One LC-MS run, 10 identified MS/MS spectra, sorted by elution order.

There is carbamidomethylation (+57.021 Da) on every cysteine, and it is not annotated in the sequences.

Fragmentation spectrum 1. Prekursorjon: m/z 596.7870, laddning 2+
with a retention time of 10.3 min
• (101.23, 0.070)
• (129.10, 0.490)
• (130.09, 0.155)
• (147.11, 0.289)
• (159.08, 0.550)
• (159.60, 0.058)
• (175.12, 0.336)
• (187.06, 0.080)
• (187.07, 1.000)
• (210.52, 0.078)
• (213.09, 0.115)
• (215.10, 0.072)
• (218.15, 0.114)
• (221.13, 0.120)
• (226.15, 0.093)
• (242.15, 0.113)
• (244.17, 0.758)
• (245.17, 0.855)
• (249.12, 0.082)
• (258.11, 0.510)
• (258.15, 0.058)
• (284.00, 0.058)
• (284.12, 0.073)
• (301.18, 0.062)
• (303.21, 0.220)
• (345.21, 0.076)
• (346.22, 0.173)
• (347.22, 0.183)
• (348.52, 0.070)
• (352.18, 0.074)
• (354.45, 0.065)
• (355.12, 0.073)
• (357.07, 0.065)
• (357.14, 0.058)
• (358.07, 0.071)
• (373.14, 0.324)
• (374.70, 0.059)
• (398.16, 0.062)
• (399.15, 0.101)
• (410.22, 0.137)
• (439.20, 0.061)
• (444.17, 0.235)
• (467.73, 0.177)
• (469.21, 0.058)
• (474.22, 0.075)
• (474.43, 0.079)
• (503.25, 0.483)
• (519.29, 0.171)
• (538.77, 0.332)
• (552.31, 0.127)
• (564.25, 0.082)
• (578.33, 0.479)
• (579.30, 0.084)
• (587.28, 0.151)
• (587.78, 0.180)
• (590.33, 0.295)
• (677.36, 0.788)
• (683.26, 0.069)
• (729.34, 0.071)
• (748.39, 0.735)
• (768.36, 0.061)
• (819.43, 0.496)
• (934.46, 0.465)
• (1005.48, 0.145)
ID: DAADAASASEKR via the M+1 peak
Confidence: high
Also possible: none
Calculated monoisotopic mass: 1190.5527 Da
Share of listed intensity explained: 56%
Neutral mass: 1191.559 Da (M+1 peak)
Annotation: y1 +R 175.12, y2 +K 303.21, y4 +SE 519.29, y5 +A 590.33, y6 +S 677.36, y7 +A 748.39, y7^2+ 374.70, y8 +A 819.43, y8^2+ 410.22, y9 +D 934.46, y9^2+ 467.73, y10^2+ +A 503.25, y11^2+ +A 538.77, b2 +DA 187.07, b3 +A 258.11, b4 +D 373.14, b5 +A 444.17, b4-H2O 355.12, a2 159.08, p-H2O^2+ 587.28, internal-EK 258.15, p-H2O^2+ 13C 587.78

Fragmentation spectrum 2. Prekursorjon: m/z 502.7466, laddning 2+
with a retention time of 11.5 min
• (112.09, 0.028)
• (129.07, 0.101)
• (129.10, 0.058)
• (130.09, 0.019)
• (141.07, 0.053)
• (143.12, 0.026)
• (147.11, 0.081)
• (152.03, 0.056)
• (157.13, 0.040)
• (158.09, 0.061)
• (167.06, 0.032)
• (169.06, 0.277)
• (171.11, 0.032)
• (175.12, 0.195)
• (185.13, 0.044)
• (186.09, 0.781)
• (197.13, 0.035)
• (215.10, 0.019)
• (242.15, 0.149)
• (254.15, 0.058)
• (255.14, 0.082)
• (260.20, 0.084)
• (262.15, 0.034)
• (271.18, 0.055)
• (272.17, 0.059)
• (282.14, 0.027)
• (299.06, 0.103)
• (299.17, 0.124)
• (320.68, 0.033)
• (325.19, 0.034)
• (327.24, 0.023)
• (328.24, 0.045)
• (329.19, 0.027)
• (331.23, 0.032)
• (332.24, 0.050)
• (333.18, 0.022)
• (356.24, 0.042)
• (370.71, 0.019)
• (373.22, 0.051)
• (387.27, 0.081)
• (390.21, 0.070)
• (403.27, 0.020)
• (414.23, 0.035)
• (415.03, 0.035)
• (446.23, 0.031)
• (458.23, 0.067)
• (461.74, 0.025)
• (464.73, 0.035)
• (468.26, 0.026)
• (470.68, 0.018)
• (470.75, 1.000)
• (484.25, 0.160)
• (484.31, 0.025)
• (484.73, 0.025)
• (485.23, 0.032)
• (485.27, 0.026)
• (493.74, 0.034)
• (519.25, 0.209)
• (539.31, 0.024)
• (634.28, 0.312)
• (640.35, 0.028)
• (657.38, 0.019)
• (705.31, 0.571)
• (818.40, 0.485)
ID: GQLADEQSR via the M+1 peak
Confidence: high
Also possible: none
Calculated monoisotopic mass: 1002.4730 Da
Share of listed intensity explained: 54%
Neutral mass: 1003.479 Da (M+1 peak)
Annotation: y1 +R 175.12, y2 +S 262.15, y3 +Q 390.21, y4 +E 519.25, y5 +D 634.28, y6 +A 705.31, y7 +L 818.40, b2 +GQ 186.09, b3 +L 299.17, b5 +AD 485.23, y8-H2O^2+ 464.73, b2-NH3 169.06, b3-NH3 282.14, a2 158.09, a3 271.18, internal-LA-CO 157.13, internal-LA 185.13, internal-QL 242.15, imm R-NH3 112.09

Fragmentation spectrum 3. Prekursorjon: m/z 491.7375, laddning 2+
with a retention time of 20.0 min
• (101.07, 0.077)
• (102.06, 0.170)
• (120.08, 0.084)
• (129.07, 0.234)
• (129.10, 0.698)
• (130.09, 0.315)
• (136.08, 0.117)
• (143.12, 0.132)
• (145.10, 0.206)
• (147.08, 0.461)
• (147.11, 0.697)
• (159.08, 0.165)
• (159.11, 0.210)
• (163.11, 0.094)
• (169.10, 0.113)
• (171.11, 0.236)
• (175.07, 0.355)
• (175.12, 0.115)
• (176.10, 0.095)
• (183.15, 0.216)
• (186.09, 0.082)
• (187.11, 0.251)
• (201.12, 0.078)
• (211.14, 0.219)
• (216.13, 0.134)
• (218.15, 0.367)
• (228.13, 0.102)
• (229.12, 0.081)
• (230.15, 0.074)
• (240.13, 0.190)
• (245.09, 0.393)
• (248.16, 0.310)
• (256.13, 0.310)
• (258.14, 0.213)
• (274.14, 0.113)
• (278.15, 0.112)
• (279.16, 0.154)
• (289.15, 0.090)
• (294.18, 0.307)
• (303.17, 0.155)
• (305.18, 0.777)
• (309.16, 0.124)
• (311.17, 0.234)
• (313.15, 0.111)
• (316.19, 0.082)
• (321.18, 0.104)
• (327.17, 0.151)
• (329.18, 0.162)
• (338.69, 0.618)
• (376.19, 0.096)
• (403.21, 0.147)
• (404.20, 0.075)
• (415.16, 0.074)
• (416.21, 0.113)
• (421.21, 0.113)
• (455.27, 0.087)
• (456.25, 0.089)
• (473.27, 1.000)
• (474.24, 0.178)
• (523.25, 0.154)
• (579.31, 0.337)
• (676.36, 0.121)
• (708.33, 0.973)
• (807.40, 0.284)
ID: SSVGQNDFK via the M+1 peak
Confidence: high
Also possible: none
Calculated monoisotopic mass: 980.4563 Da
Share of listed intensity explained: 35%
Neutral mass: 981.460 Da (M+1 peak)
Annotation: y1 +K 147.11, y2 +F 294.18, y4 +ND 523.25, y6 +GQ 708.33, y7 +V 807.40, y7^2+ 404.20, b2 +SS 175.07, b3 +V 274.14, y1-H2O 129.10, y1-NH3 130.09, b3-H2O 256.13, b4-H2O 313.15, a2 147.08, internal-GQND 415.16, imm Q 101.07, imm F 120.08

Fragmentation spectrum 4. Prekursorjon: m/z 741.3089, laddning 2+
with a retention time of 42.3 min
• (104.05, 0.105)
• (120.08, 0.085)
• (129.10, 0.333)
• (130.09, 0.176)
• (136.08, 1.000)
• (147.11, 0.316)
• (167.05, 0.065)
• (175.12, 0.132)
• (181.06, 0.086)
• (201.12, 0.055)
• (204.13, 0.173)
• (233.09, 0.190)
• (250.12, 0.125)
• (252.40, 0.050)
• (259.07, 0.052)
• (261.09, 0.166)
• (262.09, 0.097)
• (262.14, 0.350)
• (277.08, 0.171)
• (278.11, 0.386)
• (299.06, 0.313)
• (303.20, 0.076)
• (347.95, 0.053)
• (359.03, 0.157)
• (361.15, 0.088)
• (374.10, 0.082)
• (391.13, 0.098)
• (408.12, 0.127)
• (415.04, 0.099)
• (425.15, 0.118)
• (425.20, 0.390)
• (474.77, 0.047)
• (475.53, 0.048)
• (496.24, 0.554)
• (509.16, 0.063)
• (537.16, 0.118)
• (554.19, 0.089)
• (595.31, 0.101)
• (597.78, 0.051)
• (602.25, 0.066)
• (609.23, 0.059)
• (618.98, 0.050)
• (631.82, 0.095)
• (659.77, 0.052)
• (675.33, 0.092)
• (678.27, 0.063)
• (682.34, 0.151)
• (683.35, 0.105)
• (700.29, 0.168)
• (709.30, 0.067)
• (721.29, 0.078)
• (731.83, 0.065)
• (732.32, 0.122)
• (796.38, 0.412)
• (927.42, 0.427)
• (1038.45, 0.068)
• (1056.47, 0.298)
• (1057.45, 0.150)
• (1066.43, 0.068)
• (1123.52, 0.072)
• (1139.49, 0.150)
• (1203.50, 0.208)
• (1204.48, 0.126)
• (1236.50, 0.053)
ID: YNM[+15.9949]EMNSVAYDK via the M+1 peak
Confidence: high
Also possible: none
Calculated monoisotopic mass: 1479.6010 Da
Share of listed intensity explained: 67%
Neutral mass: 1480.603 Da (M+1 peak)
Annotation: y1 +K 147.11, y2 +D 262.14, y3 +Y 425.20, y4 +A 496.24, y5 +V 595.31, y6 +S 682.34, y7 +N 796.38, y8 +M 927.42, y9 +E 1056.47, y10 +M[+15.9949] 1203.50, y10^2+ 602.25, b2 +YN 278.11, b3 +M[+15.9949] 425.15, b4 +E 554.19, y1-H2O 129.10, y1-NH3 130.09, y9-H2O 1038.45, y10-CH4SO 1139.49, b2-NH3 261.09, b3-CH4SO 361.15, b3-NH3 408.12, b4-NH3 537.16, a2 250.12, internal-M[+15.9949]E-H2O 259.07, internal-NM[+15.9949] 262.09, internal-M[+15.9949]E 277.08, internal-NM[+15.9949]E 391.13, imm M 104.05, imm Y 136.08

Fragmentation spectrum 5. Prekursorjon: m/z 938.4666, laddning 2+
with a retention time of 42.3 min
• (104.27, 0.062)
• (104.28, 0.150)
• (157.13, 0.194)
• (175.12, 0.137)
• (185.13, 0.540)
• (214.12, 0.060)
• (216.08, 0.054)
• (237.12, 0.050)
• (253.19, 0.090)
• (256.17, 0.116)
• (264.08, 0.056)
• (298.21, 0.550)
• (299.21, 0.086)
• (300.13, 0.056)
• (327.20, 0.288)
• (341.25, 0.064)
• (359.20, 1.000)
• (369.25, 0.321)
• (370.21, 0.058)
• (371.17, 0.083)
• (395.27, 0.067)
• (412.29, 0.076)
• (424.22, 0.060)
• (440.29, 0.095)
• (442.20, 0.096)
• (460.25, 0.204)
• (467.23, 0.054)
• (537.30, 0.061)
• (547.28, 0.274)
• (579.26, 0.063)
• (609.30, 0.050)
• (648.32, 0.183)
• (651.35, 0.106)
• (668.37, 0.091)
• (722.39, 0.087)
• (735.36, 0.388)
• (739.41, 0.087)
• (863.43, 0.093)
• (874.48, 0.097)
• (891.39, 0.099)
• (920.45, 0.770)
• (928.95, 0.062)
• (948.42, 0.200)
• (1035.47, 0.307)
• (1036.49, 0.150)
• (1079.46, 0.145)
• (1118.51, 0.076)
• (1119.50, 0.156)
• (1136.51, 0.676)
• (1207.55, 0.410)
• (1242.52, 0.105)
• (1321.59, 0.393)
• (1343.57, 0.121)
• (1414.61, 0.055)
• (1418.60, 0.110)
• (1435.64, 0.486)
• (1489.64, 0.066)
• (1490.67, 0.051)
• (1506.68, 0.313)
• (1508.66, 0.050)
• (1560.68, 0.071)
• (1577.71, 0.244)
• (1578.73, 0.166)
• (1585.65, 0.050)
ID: ALIAANNATDGQSTSTPSR via the M+1 peak
Confidence: high
Also possible: none
Calculated monoisotopic mass: 1873.9130 Da
Share of listed intensity explained: 78%
Neutral mass: 1874.919 Da (M+1 peak)
Annotation: y1 +R 175.12, y3 +PS 359.20, y4 +T 460.25, y5 +S 547.28, y6 +T 648.32, y7 +S 735.36, y8 +Q 863.43, y9 +G 920.45, y10 +D 1035.47, y11 +T 1136.51, y12 +A 1207.55, y13 +N 1321.59, y14 +N 1435.64, y15 +A 1506.68, y16 +A 1577.71, b2 +AL 185.13, b3 +I 298.21, b4 +A 369.25, b5 +A 440.29, b7 +NN 668.37, b8 +A 739.41, y11-H2O 1118.51, y11-NH3 1119.50, y14-NH3 1418.60, y15-NH3 1489.64, y16-NH3 1560.68, b6-NH3 537.30, b7-NH3 651.35, b8-NH3 722.39, a2 157.13, a4 341.25, a5 412.29, p-H2O^2+ 928.95, internal-IAA 256.17, internal-ANN 300.13, internal-IAAN 370.21, internal-AANN 371.17

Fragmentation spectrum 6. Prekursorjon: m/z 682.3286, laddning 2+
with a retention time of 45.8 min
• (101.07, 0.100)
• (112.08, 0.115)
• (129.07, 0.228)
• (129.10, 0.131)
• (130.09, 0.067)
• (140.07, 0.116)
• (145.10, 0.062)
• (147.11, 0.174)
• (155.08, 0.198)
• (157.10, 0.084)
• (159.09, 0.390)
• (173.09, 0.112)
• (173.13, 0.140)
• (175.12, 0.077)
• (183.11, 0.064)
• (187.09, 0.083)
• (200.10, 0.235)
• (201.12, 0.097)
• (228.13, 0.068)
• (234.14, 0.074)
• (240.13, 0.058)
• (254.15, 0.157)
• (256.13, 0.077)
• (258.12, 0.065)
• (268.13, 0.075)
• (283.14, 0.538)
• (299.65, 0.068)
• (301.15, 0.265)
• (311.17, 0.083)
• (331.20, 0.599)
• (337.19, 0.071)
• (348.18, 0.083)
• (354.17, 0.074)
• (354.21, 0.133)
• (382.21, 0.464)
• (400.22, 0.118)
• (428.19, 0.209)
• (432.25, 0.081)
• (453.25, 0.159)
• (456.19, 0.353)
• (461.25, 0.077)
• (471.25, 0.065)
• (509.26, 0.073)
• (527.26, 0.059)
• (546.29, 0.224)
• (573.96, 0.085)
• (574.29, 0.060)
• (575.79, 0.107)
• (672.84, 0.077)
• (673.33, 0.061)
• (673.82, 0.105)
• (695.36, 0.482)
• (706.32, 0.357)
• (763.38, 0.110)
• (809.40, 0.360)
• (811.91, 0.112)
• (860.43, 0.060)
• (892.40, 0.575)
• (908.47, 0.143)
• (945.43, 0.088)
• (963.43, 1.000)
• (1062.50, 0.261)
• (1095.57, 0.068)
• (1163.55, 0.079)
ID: GAATVAWCGGTPSK via the M+1 peak
Confidence: high
Also possible: none
Calculated monoisotopic mass: 1361.6398 Da
Share of listed intensity explained: 64%
Neutral mass: 1362.643 Da (M+1 peak)
Annotation: y1 +K 147.11, y2 +S 234.14, y3 +P 331.20, y4 +T 432.25, y6 +GG 546.29, y7 +C 706.32, y8 +W 892.40, y9 +A 963.43, y10 +V 1062.50, y11 +T 1163.55, b2 +GA 129.07, b3 +A 200.10, b4 +T 301.15, b5 +V 400.22, b6 +A 471.25, y1-H2O 129.10, y1-NH3 130.09, y9-H2O 945.43, b4-H2O 283.14, b5-H2O 382.21, b6-H2O 453.25, a2 101.07, internal-AT-CO 145.10, internal-AT-H2O 155.08, internal-AT 173.09, internal-TV-CO 173.13, internal-TV-H2O 183.11, internal-TV 201.12, internal-GTP 256.13, internal-AW 258.12, imm W 159.09

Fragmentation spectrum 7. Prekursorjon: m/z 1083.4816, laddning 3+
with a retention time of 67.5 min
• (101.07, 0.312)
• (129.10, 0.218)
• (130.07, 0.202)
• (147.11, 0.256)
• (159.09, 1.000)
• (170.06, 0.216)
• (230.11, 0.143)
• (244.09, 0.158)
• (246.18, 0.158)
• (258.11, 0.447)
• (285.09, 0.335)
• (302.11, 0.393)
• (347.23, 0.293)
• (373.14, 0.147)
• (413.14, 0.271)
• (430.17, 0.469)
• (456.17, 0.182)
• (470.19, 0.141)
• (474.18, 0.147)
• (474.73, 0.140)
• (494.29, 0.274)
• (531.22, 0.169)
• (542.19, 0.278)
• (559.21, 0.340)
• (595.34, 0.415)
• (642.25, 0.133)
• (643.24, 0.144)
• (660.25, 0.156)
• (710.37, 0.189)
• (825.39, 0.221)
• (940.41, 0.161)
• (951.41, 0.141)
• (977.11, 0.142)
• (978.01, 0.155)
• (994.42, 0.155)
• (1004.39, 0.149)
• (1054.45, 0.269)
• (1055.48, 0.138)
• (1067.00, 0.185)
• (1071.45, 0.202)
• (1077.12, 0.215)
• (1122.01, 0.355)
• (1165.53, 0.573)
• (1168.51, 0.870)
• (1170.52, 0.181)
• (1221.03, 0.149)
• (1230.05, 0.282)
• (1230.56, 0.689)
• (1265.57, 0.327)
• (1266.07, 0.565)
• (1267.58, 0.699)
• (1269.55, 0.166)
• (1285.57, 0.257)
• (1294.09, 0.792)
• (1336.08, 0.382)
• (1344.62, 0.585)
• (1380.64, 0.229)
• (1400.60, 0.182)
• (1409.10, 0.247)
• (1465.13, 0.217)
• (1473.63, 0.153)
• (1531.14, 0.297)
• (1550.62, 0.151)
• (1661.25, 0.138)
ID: WDQETGAESGTSSSGKEEIVNNDDDTFTVK via the M+2 peak
Confidence: high
Also possible: none
Calculated monoisotopic mass: 3245.4120 Da
Share of listed intensity explained: 78%
Neutral mass: 3247.423 Da (M+2 peak)
Annotation: y1 +K 147.11, y2 +V 246.18, y3 +T 347.23, y4 +F 494.29, y5 +T 595.34, y6 +D 710.37, y7 +D 825.39, y8 +D 940.41, y9 +N 1054.45, y10 +N 1168.51, y11 +V 1267.58, y12 +I 1380.64, y21^2+ 1122.01, y22^2+ +S 1165.53, y23^2+ +E 1230.05, y24^2+ +A 1265.57, y25^2+ +G 1294.09, y26^2+ +T 1344.62, b2 +WD 302.11, b3 +Q 430.17, b4 +E 559.21, b5 +T 660.25, b9 1004.39, y1-H2O 129.10, y23-H2O^2+ 1221.03, y25-NH3^2+ 1285.57, y26-NH3^2+ 1336.08, y27-NH3^2+ 1400.60, b3-NH3 413.14, b4-NH3 542.19, b5-H2O 642.25, b5-NH3 643.24, a4 531.22, p-NH3^3+ 1077.12, internal-TGA 230.11, internal-DQ 244.09, internal-QE 258.11, internal-DQET 474.18, imm Q 101.07, imm W 159.09, y23^2+ 13C 1230.56, y24^2+ 13C 1266.07

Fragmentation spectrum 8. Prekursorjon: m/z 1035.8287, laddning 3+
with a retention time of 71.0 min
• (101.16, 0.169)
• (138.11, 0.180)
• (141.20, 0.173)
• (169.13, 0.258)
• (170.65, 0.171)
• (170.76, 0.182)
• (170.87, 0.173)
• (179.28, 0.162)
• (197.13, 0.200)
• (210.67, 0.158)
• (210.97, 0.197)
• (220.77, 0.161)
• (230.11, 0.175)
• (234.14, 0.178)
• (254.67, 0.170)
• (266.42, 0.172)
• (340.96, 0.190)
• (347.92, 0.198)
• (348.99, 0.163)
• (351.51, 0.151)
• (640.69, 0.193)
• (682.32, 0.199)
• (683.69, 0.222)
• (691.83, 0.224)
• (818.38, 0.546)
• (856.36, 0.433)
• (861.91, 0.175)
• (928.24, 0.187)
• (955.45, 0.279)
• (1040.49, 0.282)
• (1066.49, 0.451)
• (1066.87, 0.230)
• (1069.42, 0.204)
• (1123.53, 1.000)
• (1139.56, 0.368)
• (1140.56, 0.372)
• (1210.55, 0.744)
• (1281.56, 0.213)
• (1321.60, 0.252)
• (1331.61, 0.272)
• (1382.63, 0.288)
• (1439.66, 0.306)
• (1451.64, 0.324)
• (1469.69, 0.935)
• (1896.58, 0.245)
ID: AADSVPREDVVNESPVTQSGPISSTTDMSK via the M+1 peak
Confidence: fairly high
Also possible: none
Calculated monoisotopic mass: 3103.4616 Da
Share of listed intensity explained: 60%
Neutral mass: 3104.464 Da (M+1 peak)
Annotation: y2 +SK 234.14, y8 856.36, y10 +PI 1066.49, y11 +G 1123.53, y12 +S 1210.55, y14 +TQ 1439.66, y16^2+ +PV 818.38, y17^2+ +S 861.91, b10 1040.49, b11 +V 1139.56, b13 +NE 1382.63, b13^2+ 691.83, b14 +S 1469.69, y13-NH3 1321.60, b14-H2O 1451.64, a3 230.11, internal-VP-CO 169.13, internal-VP 197.13, b11 13C 1140.56

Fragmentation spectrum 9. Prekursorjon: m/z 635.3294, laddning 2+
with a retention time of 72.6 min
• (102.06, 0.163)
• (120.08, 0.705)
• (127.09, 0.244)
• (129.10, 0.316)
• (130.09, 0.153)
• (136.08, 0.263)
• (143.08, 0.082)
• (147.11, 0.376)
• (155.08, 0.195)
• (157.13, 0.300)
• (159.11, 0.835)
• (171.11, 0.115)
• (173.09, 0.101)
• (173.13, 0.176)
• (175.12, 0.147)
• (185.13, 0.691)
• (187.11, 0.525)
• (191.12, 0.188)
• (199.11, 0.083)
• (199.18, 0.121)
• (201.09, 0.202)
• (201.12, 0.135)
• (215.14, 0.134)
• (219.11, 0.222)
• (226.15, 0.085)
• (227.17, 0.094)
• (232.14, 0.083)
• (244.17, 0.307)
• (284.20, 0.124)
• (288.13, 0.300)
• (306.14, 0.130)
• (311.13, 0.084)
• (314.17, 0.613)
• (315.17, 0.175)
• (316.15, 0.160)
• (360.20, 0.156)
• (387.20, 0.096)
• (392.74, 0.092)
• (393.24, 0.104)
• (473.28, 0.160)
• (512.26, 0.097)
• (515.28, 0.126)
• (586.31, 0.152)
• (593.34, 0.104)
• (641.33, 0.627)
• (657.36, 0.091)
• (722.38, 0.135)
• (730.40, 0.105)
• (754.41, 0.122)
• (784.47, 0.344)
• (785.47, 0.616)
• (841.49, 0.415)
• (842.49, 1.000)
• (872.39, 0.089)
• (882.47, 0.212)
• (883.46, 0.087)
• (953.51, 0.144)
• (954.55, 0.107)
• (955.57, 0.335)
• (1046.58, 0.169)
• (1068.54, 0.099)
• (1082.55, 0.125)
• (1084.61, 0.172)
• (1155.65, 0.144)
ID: SVEAGAIPSFYK via the M+1 peak
Confidence: high
Also possible: none
Calculated monoisotopic mass: 1267.6449 Da
Share of listed intensity explained: 32%
Neutral mass: 1268.644 Da (M+1 peak)
Annotation: y1 +K 147.11, y5 641.33, y6 +I 754.41, y8 +GA 882.47, y9 +A 953.51, y10 +E 1082.55, b2 +SV 187.11, b3 +E 316.15, y1-H2O 129.10, y1-NH3 130.09, a2 159.11, imm E 102.06, imm F 120.08, imm Y 136.08

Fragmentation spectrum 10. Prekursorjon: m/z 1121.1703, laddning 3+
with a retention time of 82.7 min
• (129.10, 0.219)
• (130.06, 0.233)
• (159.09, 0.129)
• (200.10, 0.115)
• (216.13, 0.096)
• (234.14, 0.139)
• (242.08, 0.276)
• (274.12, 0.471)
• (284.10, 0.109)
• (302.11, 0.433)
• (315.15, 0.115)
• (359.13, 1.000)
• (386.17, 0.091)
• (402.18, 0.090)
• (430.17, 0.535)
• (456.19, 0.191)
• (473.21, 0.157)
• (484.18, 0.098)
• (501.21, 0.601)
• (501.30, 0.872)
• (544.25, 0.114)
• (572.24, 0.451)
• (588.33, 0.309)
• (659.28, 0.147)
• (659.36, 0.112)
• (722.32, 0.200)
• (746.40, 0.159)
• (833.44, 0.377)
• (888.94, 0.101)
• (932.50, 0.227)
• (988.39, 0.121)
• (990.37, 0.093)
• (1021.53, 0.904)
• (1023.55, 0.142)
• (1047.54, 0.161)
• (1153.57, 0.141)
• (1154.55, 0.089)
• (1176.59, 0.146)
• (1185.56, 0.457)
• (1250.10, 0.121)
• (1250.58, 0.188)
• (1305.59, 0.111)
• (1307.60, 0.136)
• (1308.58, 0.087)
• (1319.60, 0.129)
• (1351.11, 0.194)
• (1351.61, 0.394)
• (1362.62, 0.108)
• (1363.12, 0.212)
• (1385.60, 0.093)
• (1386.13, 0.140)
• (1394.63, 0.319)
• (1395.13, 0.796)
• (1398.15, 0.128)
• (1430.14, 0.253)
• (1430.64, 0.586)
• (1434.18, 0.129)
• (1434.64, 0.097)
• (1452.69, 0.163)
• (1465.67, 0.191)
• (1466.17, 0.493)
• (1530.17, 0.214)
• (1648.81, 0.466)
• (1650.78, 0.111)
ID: DWGAAASSDEPM[+15.9949]DFSKPVFEEDVSSASPGLSK via the M+2 peak
Confidence: fairly high
Also possible: none
Calculated monoisotopic mass: 3358.4823 Da
Share of listed intensity explained: 78%
Neutral mass: 3360.489 Da (M+2 peak)
Annotation: y2 +SK 234.14, y5 +PGL 501.30, y6 +S 588.33, y8 +SA 746.40, y9 +S 833.44, y10 +V 932.50, y11 +D 1047.54, y12 +E 1176.59, y13 +E 1305.59, y14 +F 1452.69, y16 +PV 1648.81, y17^2+ +K 888.94, y22^2+ 1185.56, y23^2+ +E 1250.10, y24^2+ +D 1307.60, y25^2+ +S 1351.11, y26^2+ +S 1394.63, y27^2+ +A 1430.14, y28^2+ +A 1465.67, b2 +DW 302.11, b3 +G 359.13, b4 +A 430.17, b5 +A 501.21, b6 +A 572.24, b7 +S 659.28, b10 +SDE 990.37, y1-H2O 129.10, y2-H2O 216.13, y26-CH4SO^2+ 1362.62, y26-NH3^2+ 1386.13, y27-CH4SO^2+ 1398.15, b2-H2O 284.10, a2 274.12, a4 402.18, a5 473.21, a6 544.25, internal-GAA 200.10, internal-PM[+15.9949]DFSK 722.32, imm W 159.09, y25^2+ 13C 1351.61, y26-CH4SO^2+ 13C 1363.12, y26^2+ 13C 1395.13, y27^2+ 13C 1430.64, y28^2+ 13C 1466.17

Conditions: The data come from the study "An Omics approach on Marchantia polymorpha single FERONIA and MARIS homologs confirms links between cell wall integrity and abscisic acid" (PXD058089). The sample derives from Marchantia polymorpha. Experimental condition: run type: fraction series; material: thallus with rhizoids; pooled conditions: Tak-1, Tak-2, Mpfer-1, Mpmri-1; extract: strong cation exchange fractionation; fraction: SCX fraction 5. The digesting enzyme was trypsin. Instrument used: Q Exactive Plus. Fragmentation used: HCD.